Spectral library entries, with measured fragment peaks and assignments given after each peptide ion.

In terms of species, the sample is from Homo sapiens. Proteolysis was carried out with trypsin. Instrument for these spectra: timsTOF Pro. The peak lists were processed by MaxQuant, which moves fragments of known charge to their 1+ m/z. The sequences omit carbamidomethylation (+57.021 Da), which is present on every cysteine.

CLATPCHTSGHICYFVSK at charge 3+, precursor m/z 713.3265
```text
246.125 23 a2
274.125 7 b2
345.155 15 b3
401.184 4
428.195 11 b4-18
446.215 5 b4
510.230 5
527.269 10 y8(2+)
558.204 4
597.770 7
611.767 5 b11(2+)
643.350 10 y5
653.984 6
671.318 6
707.321 8 parent-18(3+)
714.999 6
748.321 6 b13(2+)
799.863 5
803.375 18 y6
849.405 5
860.381 6
884.413 5
888.904 5 y15-17(2+)
926.921 5
932.934 45 y16(2+)
948.985 5
989.979 7
1314.551 5
1385.586 5
1435.674 17 y12
1595.696 8 y13
1630.708 9
1692.769 100 y14
1793.815 50 y15
1846.846 15 y16-18
1866.857 34
1889.810 4
2101.938 13
2120.943 34
2137.969 87 parent
```
Est. probability: 99%